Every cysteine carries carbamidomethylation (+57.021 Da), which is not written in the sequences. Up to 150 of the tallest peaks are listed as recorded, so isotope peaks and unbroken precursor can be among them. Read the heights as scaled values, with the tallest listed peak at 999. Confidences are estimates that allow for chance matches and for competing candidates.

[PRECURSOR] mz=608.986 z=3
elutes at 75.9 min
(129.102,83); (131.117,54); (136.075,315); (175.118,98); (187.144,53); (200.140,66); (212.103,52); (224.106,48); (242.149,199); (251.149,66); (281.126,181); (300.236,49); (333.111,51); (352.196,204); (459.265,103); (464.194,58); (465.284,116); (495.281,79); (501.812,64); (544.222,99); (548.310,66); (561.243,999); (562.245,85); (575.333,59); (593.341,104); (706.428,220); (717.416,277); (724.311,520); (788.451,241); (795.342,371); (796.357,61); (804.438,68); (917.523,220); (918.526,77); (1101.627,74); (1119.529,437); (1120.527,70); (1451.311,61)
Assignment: IQITHLPNLAYPCER - 99%
Molecular formula: C81H129N23O23S | Calculated monoisotopic mass: 1823.9352 Da | Source protein: Uncharacterized protein YvyF (yvyF, P39807) | Protein positions: 74-88 | Organism: Bacillus subtilis | Observed mass: 1823.936 Da | Order not fixed by the main ion series: I1-Q2, I3-H5, P7-N8, C13-E14
Identified fragments: y1 (175.118), y3 (464.194), y4 (561.243), y4^2+ (281.126), y5 (724.311), y6 (795.342), y9 (1119.529), b2 (242.149), b5 (593.341), b6 (706.428), b8 (917.523), b8^2+ (459.265), b10 (1101.627), y4-NH3 (544.222), b5-H2O (575.333), internal-PN (212.103), internal-HL (251.149), internal-ITH (352.196), internal-ITHL (465.284), imm Y (136.075), y4 13C (562.245), b8 13C (918.526), y9 13C (1120.527)

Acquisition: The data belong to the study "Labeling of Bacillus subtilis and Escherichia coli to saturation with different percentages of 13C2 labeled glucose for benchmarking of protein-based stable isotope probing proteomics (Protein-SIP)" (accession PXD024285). The study covers Escherichia coli and Bacillus subtilis subsp. subtilis 6051-HGW. Sample conditions: strain: ATCC 6051; material: cells; medium: Bacillus minimal medium with glucose; treatment: glucose-2-13C labeling; dose: 0% 13C2 glucose (natural abundance). Proteolysis was carried out with trypsin. Run on Q Exactive Plus, fragmented with HCD.